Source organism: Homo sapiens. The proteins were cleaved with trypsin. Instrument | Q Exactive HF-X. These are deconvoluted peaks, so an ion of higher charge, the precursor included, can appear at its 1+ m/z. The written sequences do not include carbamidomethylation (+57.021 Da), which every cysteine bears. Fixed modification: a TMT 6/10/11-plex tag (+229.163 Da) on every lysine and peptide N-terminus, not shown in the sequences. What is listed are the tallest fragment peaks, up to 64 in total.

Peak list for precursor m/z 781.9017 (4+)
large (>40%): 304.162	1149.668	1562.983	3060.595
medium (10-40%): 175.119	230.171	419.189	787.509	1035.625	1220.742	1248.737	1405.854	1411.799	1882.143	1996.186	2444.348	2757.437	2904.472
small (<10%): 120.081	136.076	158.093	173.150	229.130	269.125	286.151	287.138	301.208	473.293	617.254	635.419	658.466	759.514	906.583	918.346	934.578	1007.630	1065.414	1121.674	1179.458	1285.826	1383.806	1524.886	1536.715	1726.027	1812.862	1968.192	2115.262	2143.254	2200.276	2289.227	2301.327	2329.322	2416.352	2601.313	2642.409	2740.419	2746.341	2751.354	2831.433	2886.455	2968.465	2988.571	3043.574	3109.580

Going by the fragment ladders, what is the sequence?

Neutral mass 3123.578 Da (precursor m/z 781.9017, 4+).

The y-ion series, read from the C-terminus, with a start of 19.018 (water plus a proton):
y1 175.119: +156.101 = R
y2 304.162: +129.043 = E
y3 419.189: +115.027 = D
Final y -> MH+: 2705.40 = residues not identified by this step

Reading the b ions from the N-terminus, with a proton (1.007) as the start:
b1 301.208: +300.201 = A with the terminal +229.16
b2 658.466: +357.258 = K(+229.16)
b3 787.509: +129.043 = E
b4 934.578: +147.069 = F
b5 1035.625: +101.047 = T
b6 1149.668: +114.043 = N
b7 1248.737: +99.069 = V
b8 1411.799: +163.062 = Y
b9 1524.886: +113.087 = L/I
b10 1882.143: +357.257 = K(+229.16)
b11 1996.186: +114.043 = N
b12 2143.254: +147.068 = F
b13 2200.276: +57.022 = G
b14 2329.322: +129.046 = E
b15 2444.348: +115.026 = D

From b 2444.348, y 419.189 and the neutral mass: 262.06 = a gap that fits D + M(+15.99) (order open)

That gives AKEFTNVYLKNFGED<gap 262.06>DER; these steps do not settle the rest. L stands for leucine or isoleucine, which have the same mass.

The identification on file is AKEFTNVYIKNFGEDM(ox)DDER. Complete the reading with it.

M(ox)D weighs 262.062, for the gap of 262.06.
Calculated mass 3123.579 Da; observed 3123.578 Da.

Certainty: 99%
Ions assigned: 120.08 -> imm. F | 136.08 -> imm. Y | 158.09 -> y(1)-NH3 | 175.12 -> y(1) | 230.17 -> whole tag | 286.15 -> y(2)-H2O | 287.14 -> y(2)-NH3 | 301.21 -> b(1) | 304.16 -> y(2) | 419.19 -> y(3) | 617.25 -> y(5)-CH4SO | 658.47 -> b(2) | 759.51 -> a(3) | 787.51 -> b(3) | 906.58 -> a(4) | 918.35 -> y(8)-CH4SO | 934.58 -> b(4) | 1007.63 -> a(5) | 1035.63 -> b(5) | 1065.41 -> y(9)-CH4SO | 1121.67 -> a(6) | 1149.67 -> b(6) | 1179.46 -> y(10)-CH4SO | 1220.74 -> a(7) | 1248.74 -> b(7) | 1383.81 -> a(8) | 1411.80 -> b(8) | 1524.89 -> b(9) | 1536.72 -> y(11)-CH4SO | 1812.86 -> y(13)-CH4SO | 1882.14 -> b(10) | 1968.19 -> a(11) | 1996.19 -> b(11) | 2115.26 -> a(12) | 2143.25 -> b(12) | 2200.28 -> b(13) | 2301.33 -> a(14) | 2329.32 -> b(14) | 2416.35 -> a(15) | 2444.35 -> b(15) | 2642.41 -> b(17)-CH4SO | 2757.44 -> b(18)-CH4SO